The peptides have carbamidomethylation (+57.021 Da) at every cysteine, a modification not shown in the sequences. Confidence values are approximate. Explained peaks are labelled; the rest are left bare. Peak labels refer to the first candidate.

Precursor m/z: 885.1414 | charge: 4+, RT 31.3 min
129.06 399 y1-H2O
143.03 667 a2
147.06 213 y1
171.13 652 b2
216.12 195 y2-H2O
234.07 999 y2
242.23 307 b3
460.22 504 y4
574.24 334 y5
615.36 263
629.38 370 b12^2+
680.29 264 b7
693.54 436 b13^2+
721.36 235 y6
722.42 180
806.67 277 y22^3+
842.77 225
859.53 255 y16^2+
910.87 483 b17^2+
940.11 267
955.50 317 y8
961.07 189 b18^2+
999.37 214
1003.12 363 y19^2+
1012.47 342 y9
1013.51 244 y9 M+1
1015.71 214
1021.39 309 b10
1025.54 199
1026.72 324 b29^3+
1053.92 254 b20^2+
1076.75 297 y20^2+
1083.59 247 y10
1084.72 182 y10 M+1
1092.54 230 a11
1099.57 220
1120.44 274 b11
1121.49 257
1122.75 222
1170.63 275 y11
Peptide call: GLAEGDHGFHVHQFGDN[Deamidated]TQGCTSAGPHFNPESK picked at isotope +1 85%
Mods: deamidation on N17 | Matched intensity: 82% | Organism: Sus scrofa | Residues whose order the peaks leave open: G1-L2, E4-H7, G8-H10, G15-N17, Q19-G20, C21-T22, P26-H27, P30-E31

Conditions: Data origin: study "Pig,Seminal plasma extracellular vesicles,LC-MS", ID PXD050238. Taxonomy: Sus scrofa domesticus. Sample conditions: strain: Yorkshire; material: seminal plasma extracellular vesicles; extract: ultracentrifugation-isolated vesicles, urea lysis, FASP trypsin digest. Protein cleavage by trypsin. Run on Orbitrap Fusion, fragmented with HCD. Fragment masses are of low resolution, good to about 0.5 m/z.